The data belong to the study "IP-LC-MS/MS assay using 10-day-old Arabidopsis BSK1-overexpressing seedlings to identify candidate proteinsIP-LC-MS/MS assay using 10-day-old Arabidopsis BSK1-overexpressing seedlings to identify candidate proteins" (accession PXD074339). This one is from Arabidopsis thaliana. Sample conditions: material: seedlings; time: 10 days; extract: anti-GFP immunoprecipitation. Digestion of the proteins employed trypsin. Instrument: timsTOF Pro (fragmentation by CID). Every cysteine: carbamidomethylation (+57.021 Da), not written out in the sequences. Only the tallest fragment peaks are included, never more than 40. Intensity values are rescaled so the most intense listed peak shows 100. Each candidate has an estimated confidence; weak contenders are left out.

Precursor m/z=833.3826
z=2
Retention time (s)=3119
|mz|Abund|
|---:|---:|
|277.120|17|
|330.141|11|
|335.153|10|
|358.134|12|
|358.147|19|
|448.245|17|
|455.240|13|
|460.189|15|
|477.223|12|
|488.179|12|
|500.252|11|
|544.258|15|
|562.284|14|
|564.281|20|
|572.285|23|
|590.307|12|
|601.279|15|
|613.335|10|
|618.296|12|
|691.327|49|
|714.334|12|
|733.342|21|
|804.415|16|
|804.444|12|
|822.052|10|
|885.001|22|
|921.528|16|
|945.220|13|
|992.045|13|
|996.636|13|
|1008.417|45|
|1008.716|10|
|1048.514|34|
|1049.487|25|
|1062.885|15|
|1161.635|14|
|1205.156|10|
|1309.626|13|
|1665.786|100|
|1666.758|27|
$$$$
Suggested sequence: GGNEFIDEIENLCR (90%)
PTMs: only the fixed ones | Formula: C69H108N20O26S | Calculated monoisotopic mass: 1664.7464 Da | Precursor error: +2.5 ppm | Bond coverage: 5 of 13 | Specificity: one end was not made by the enzyme
Peak labels: 335.153 y2 | 562.284 y4 | 691.327 y5 | 804.415 y6 | 618.296 b6 | 572.285 y9-18^2 | 488.179 b5-17